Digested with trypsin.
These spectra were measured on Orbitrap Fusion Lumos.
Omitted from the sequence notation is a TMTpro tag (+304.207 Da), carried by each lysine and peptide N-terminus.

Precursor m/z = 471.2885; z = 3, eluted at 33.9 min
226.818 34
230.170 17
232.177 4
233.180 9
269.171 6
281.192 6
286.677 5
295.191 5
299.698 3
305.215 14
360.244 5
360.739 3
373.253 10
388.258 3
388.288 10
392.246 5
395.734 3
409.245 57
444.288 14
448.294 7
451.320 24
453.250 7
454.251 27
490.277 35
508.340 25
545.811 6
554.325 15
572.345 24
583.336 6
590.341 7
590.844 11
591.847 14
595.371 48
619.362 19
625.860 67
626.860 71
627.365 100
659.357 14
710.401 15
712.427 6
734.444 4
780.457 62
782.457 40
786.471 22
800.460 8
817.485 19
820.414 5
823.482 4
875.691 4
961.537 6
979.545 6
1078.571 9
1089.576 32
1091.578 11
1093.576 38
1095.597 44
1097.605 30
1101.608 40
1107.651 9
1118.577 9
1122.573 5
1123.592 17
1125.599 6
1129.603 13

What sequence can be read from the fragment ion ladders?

A precursor at m/z 471.2885 with charge 3+ means a neutral mass of 1410.844 Da.

y-ion series, C-terminus onward, starting at 19.018 (water plus a proton):
y1 451.320: +432.302 = K(+304.21)
y2 508.340: +57.020 = G
y3 595.371: +87.031 = S
y4 710.401: +115.030 = D
y5 823.482: +113.081 = L/I
What remains between the final y ion and the whole peptide (MH+)? 588.37 = a gap that could be Q + R, after taking off the terminal +304.21

b series read N-terminus first; origin at a proton (1.007):
b? 817.485: +816.478 = a gap, left open
b? 961.537: +144.052 = a gap that could be G + S
The whole peptide (MH+ - H2O) lies 432.30 above the last b ion, matching K(+304.21)

Putting the steps together: [588.37]LDSGK. This is not a full sequence. I and L are not distinguished.

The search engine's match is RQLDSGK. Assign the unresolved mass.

588.37 = [+304.2071]-RQ (calculated 588.367)
The whole peptide comes to 1410.844 Da, against 1410.844 measured.

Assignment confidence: firm
Marked peaks:
286.677,b(2)-NH3++
295.191,b(2)++
305.215,whole tag
409.245,b(4)++
451.320,y(1)
508.340,y(2)
572.345,b(2)-NH3
595.371,y(3)
710.401,y(4)
800.460,b(4)-NH3
817.485,b(4)
823.482,y(5)
961.537,b(6)